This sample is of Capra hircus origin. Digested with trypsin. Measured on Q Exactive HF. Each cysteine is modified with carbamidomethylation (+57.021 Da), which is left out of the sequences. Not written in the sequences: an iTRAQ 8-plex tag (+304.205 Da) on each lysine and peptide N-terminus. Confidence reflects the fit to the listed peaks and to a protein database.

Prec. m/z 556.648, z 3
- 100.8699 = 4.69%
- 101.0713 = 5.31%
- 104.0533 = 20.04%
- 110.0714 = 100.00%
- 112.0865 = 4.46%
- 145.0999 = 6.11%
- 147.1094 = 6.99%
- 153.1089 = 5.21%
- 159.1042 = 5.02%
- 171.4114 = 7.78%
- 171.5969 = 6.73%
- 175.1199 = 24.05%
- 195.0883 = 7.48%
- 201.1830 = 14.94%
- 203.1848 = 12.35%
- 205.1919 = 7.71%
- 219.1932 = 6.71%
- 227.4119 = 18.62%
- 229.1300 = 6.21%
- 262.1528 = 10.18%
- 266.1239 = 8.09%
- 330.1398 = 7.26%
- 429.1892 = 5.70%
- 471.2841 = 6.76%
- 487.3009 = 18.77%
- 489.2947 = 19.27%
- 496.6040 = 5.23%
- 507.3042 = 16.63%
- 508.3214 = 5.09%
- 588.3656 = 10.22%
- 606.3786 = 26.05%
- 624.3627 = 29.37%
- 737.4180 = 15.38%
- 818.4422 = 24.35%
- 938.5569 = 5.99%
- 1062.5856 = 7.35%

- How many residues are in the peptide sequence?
  Residue count: 12.

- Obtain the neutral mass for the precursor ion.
  The neutral mass is 1666.922 Da, from (m/z − 1.00728) × 3.

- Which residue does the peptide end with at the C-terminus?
  R (arginine).

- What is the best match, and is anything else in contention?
  TTVMIGHHQLAR - 0.99

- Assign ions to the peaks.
  101.0713: imm. Q, 104.0533: imm. M, 110.0714: imm. H, 112.0865: imm. R-NH3, 175.1199: y1, 195.0883: internal-GH, 229.1300: y2-NH3, 266.1239: internal-HQ, 487.3009: y4, 489.2947: b2-H2O, 588.3656: b3-H2O, 606.3786: b3, 624.3627: y5, 737.4180: b4, 818.4422: y7

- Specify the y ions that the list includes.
  y1, y4, y5 and y7.

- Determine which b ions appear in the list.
  b3 and b4.

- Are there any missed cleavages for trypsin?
  Zero missed sites.

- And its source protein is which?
  Steroid 17-alpha-hydroxylase/17,20 lyase (CYP17A1, Q9N0U7), residues 72 to 83 (not unique: other genes encoding it, 1).